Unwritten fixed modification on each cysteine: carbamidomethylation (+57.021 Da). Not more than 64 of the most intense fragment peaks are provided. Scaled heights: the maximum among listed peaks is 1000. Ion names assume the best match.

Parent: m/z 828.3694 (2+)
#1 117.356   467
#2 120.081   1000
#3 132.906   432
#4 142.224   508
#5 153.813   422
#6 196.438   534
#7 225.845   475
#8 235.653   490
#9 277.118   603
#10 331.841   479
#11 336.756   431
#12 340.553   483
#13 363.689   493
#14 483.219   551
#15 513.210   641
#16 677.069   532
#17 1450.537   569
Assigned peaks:
513.21	y4
277.12	b2 +EF
120.08	imm. F
Hits:
* EFITCLQNHPEHM	60%
Measured neutral mass: 1654.724 Da

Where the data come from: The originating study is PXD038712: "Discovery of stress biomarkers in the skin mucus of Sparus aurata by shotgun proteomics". The sample was obtained from Sparus aurata. Recorded for this sample: material: skin mucus; treatment: hypoxia. Peptides were generated by digestion with trypsin. The instrument used was Q Exactive.